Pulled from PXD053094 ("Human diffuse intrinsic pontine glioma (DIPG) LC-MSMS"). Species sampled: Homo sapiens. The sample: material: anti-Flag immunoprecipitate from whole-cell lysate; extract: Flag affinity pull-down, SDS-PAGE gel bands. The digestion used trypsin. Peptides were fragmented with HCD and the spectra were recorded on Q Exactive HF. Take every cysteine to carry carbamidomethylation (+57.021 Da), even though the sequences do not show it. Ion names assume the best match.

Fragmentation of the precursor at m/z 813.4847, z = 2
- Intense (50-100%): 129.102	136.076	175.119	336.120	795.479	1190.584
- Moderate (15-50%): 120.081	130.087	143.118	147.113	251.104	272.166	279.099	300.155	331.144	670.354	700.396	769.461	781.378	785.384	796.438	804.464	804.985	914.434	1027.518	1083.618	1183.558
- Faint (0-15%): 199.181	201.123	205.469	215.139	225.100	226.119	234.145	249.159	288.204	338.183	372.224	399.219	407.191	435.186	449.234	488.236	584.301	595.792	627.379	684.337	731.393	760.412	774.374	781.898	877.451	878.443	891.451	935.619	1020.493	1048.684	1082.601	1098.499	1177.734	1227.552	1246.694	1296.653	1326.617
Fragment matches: 147.113 y1, 234.145 y2, 449.234 y4, 935.619 b8, 1048.684 b9, 1177.734 b10, 129.102 y1-18, 130.087 y1-17
Possible identities: {"KPLRVDLILENTSK": "high, 90%"}
Theoretical neutral mass: 1624.9512 Da; Cleavages seen: 5 of 13; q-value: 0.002; Protein match: Ribosome biogenesis protein NOP53 (NOP53, Q9NZM5); Protein positions: 114-127; Organism: Homo sapiens; Measured neutral mass: 1624.955 Da